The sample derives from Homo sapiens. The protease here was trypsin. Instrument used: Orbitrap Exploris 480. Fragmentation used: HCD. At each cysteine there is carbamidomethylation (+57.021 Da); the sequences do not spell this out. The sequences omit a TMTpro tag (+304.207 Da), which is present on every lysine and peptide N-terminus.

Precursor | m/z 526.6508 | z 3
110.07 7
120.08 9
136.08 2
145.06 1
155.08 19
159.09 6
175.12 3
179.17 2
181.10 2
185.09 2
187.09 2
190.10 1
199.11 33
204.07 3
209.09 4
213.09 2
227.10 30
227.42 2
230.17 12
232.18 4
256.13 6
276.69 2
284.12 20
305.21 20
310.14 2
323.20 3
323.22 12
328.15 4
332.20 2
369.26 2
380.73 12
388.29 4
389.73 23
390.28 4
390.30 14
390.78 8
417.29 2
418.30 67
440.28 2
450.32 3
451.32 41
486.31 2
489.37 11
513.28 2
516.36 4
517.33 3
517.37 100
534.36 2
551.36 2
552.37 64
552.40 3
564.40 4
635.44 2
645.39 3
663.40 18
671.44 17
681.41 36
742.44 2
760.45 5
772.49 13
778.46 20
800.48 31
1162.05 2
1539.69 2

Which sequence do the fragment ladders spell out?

Precursor neutral mass is 1576.931 Da (m/z 526.6508, charge state 3+).

Take water plus a proton (19.018) as the start and read the y series from the C-terminus:
y1 451.32: +432.30 = K(+304.21)
y2 552.37: +101.05 = T
y3 681.41: +129.04 = E
y4 778.46: +97.05 = P
Gap between the last y ion and the whole peptide (MH+): 799.48 = an unresolved gap

We read the b series from the N-terminus, starting from a proton (1.007):
b1 418.30: +417.29 = L/I with the terminal +304.21
b2 517.37: +99.07 = V
b4 671.44: +154.07 = a gap that could be G + P
b5 800.48: +129.04 = E

That gives LV[gap 154.07]EPETK; these steps do not settle the rest. I and L are not distinguished.

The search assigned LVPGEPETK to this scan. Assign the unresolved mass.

PG weighs 154.074, for the gap of 154.07.
The whole peptide comes to 1576.932 Da, against 1576.931 measured.

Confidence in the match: 99%
Peak identities: internal-PG 155.08; internal-EP-CO 199.11; internal-EP-H2O 209.09; internal-EP 227.10; y2²⁺ 276.69; internal-PGE 284.12; intact tag 305.21; internal-PET-H2O 310.14; internal-PET 328.15; y3-H2O²⁺ 332.20; y4-H2O²⁺ 380.73; y4²⁺ 389.73; a1 390.30; b1 418.30; y1 451.32; a2 489.37; b2 517.37; y2-H2O 534.36; y2 552.37; y3-H2O 663.40; b4 671.44; y3 681.41; y4-H2O 760.45; a5 772.49; y4 778.46; b5 800.48